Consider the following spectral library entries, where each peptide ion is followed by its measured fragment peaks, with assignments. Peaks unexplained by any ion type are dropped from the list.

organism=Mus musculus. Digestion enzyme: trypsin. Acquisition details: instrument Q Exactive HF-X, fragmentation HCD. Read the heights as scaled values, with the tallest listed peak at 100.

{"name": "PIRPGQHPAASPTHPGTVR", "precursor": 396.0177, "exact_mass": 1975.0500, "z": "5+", "data": [[101.072, 7, "imm Q"], [110.072, 100, "imm H"], [175.120, 10, "y(1)"], [265.159, 46, "y(5)++"], [325.193, 5, "b(6)++"], [333.687, 6, "y(6)++"], [375.235, 5, "y(3)"], [393.722, 24, "b(7)++"], [432.257, 17, "y(4)"], [432.737, 8, "y(8)++"], [433.248, 8, "b(8)-H2O++"], [476.253, 6, "y(9)++"], [477.767, 6, "b(9)++"], [512.282, 7, "y(5)-NH3"], [529.309, 41, "y(5)"], [547.289, 8, "y(11)++"], [547.796, 14, "b(11)-H2O++"], [556.802, 18, "b(11)++"], [649.380, 17, "b(6)"], [655.854, 5, "b(13)++"], [786.434, 5, "b(7)"]]}
Match confidence: near certain

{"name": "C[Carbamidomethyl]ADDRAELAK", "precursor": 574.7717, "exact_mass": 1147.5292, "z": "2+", "data": [[102.055, 6, "imm E"], [129.102, 80, "y(1)-H2O"], [130.086, 58, "y(1)-NH3"], [133.043, 20, "a(1)"], [147.113, 100, "y(1)"], [185.129, 5, "int. LA"], [200.139, 13, "y(2)-H2O"], [201.124, 16, "y(2)-NH3"], [204.080, 29, "a(2)"], [218.150, 64, "y(2)"], [232.075, 18, "b(2)"], [331.234, 25, "y(3)"], [347.102, 14, "b(3)"], [401.725, 22, "y(7)++"], [409.659, 28, "b(7)++"], [462.130, 8, "b(4)"], [466.201, 21, "b(8)++"], [565.767, 17, "precursor-H2O++"], [566.261, 38, "precursor-NH3++"], [618.227, 5, "b(5)"], [801.279, 7, "b(7)-NH3"], [802.441, 12, "y(7)"], [818.310, 67, "b(7)"], [903.397, 11, "a(8)"], [917.470, 19, "y(8)"], [931.395, 53, "b(8)"], [974.437, 21, "a(9)"], [985.407, 7, "b(9)-NH3"], [988.505, 7, "y(9)"], [1002.432, 70, "b(9)"]]}
Match confidence: near certain